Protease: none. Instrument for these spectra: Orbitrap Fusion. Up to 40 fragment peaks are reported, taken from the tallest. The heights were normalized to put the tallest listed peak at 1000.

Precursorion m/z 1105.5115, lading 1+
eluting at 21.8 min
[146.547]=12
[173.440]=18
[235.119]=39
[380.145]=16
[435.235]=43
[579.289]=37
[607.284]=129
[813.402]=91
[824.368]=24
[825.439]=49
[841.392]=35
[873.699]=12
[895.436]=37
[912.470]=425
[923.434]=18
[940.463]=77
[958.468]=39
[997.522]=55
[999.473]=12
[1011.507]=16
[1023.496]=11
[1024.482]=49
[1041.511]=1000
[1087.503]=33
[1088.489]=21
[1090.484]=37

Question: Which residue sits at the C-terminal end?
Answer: It is methionine (M).

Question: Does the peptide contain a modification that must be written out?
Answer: Yes, record oxidation on M9.

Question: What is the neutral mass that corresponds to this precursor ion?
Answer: Neutral mass = 1 × (m/z − 1.00728) = 1104.504 Da.

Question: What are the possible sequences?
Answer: SEYARPHVM[+15.9949]
Assignment confidence: 99%

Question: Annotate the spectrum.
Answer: 380.145 b3, 435.235 y4-64, 579.289 a5, 607.284 b5, 813.402 a7, 824.368 b7-17, 825.439 y7-64, 841.392 b7, 912.470 a8, 923.434 b8-17, 940.463 b8, 1041.511 precursor-64, 1087.503 precursor-18, 1088.489 precursor-17

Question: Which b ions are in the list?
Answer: b3, b5, b7 and b8.

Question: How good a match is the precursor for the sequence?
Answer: Error in ppm: +1.8 (calculated m/z 1105.5095).

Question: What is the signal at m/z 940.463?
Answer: m/z 940.463 is assigned as b8, that is, the first 8 residues (SEYARPHV), charge 1+.

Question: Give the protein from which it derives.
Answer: Atrophin-1 (ATN1, P54259), residues 887 to 895 (not unique: other genes encoding it, 1).